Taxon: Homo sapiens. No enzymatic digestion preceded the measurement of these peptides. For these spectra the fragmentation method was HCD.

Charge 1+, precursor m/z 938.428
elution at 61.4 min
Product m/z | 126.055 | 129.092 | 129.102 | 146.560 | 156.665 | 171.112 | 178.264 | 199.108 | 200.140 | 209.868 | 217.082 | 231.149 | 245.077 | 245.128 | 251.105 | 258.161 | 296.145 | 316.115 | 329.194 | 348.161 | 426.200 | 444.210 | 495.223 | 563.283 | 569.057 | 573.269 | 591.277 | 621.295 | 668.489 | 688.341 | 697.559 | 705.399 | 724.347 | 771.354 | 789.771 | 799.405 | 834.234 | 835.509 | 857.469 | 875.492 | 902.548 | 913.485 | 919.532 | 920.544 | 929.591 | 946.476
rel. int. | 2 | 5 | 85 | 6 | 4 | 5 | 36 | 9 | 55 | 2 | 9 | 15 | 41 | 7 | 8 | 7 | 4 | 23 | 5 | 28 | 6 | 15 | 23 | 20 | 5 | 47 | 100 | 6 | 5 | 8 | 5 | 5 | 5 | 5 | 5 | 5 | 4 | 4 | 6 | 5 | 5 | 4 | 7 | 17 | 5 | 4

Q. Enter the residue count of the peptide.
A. 8 residues long.

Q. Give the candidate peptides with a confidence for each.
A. DEAKFPTM (0.98)

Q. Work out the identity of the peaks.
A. {"171.11": "PT-CO internal", "199.11": "PT internal", "200.14": "AK internal", "217.08": "a2", "245.08": "b2", "245.13": "FP internal", "251.11": "y2", "316.12": "b3", "348.16": "y3", "426.20": "b4-H2O", "444.21": "b4", "495.22": "y4", "563.28": "a5", "573.27": "b5-H2O", "591.28": "b5", "688.34": "b6", "771.35": "b7-H2O"}

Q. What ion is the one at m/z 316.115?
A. m/z 316.115 = b3; the first 3 residues (DEA), charge 1+.